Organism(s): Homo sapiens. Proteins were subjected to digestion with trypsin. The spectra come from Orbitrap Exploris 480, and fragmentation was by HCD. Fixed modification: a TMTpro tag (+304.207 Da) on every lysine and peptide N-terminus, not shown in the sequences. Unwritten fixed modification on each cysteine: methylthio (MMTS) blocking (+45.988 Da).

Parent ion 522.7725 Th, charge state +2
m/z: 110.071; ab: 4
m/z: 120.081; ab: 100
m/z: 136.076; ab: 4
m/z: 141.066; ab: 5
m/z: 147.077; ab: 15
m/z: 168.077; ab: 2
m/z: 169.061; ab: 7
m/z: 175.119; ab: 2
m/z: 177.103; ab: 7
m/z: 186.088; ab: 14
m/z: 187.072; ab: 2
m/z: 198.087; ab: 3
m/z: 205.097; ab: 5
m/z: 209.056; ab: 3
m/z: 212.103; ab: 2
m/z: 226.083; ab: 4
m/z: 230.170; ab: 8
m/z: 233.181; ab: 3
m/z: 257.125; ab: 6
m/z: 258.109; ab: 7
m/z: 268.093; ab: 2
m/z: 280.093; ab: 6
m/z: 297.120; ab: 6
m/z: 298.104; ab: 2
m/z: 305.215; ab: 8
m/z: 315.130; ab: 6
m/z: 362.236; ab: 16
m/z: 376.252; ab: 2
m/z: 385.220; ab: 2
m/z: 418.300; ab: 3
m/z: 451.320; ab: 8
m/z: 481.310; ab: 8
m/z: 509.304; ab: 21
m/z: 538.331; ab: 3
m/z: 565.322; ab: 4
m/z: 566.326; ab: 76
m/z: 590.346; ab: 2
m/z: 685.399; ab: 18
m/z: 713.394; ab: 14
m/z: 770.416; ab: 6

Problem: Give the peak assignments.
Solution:
- y2+ +GA, 147.077
- b1+ +G, 362.236
- b2+ +F, 509.304
- b3+ +G, 566.326
- b4+ +F, 713.394
- b5+ +G, 770.416
- y3-H2O+, 257.125
- y3-NH3+, 258.109
- y4-NH3+, 315.130
- a2+, 481.310
- a3+, 538.331
- a4+, 685.399
- FG-CO internal, 177.103
- GQ internal, 186.088
- FG internal, 205.097
- imm(F), 120.081
- intact tag, 305.215

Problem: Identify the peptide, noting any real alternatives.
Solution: GFGFGQGA
Estimated confidence: 99%

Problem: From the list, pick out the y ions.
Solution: y2.